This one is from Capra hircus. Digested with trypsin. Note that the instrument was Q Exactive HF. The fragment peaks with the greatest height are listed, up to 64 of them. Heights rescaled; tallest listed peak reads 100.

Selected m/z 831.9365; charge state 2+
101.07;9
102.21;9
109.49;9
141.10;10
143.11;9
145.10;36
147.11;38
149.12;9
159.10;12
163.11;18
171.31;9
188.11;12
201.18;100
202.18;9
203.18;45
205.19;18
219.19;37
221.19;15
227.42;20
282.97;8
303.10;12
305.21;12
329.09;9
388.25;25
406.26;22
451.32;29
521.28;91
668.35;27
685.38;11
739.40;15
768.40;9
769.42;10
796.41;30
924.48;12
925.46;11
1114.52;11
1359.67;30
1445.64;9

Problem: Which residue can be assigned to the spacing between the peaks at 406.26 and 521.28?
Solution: That is a gap of 115.02, so it matches aspartate (D) (residue mass 115.03).

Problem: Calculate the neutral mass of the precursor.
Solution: It is 1661.858 Da, since (m/z − 1.00728) × 2 gives that value.

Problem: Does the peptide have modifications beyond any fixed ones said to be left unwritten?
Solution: Yes; an iTRAQ 8-plex tag on the N-terminus, carbamidomethylation on C7 and an iTRAQ 8-plex tag on K9.

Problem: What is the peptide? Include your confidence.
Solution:
* (+304.21)-TDFQQGC(+57.02)AK(+304.21): firm

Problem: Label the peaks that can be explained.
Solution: 521.28 (b2), 796.41 (b4), 451.32 (y1), 668.35 (b3), 406.26 (b1), 739.40 (y4), 305.21 (whole tag), 924.48 (b5), 101.07 (immonium Q)

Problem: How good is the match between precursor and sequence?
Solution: We calculate m/z 831.9401, so the error is -4.3 ppm.

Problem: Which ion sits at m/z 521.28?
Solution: The ion b2 accounts for m/z 521.28: the first 2 residues (TD), charge 1+.